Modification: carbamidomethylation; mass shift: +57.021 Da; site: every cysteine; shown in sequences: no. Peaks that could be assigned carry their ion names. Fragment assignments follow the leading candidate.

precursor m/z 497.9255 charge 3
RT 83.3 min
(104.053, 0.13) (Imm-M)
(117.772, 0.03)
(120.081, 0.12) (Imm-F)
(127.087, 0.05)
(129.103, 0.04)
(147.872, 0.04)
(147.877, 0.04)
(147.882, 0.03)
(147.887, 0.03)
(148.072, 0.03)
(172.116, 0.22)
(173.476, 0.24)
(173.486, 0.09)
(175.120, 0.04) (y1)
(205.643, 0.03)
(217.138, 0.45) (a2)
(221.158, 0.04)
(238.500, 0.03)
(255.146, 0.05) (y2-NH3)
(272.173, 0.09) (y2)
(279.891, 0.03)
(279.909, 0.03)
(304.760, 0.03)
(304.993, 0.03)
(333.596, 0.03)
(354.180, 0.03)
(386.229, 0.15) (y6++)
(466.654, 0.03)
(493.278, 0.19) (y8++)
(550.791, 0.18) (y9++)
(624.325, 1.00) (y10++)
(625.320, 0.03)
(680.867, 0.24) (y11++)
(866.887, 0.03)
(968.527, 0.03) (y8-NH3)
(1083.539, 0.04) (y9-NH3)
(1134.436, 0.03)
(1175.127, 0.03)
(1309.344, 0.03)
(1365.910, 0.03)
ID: MIFDVDRETLPR - 99%
Modified residues: none | Molecular formula: C65H106N18O20S | Theoretical neutral mass: 1490.7551 Da | Mass error: -0.3 ppm | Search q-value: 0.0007 | From protein: Phenylacetate-coenzyme A ligase (paaK-2, Q72BM0) | Position in protein: 1-12 | Protein's organism: Nitratidesulfovibrio vulgaris | Precursor neutral mass: 1490.755 Da | Residues the ladder does not order: V5-D6, R7-L10

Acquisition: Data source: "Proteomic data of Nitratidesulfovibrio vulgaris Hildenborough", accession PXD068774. Sample from Nitratidesulfovibrio vulgaris str. Hildenborough. Experimental condition: strain: Hildenborough DSM 644; material: whole cell pellet; treatment: no sulfamethoxazole; dose: 0 µM; medium: hydrogen, acetate, sulfate; time: day 31, late stationary phase; extract: tryptic digest of crude extract. Proteolytic enzyme: trypsin. Tandem mass spectra were obtained on Orbitrap Fusion by means of HCD fragmentation.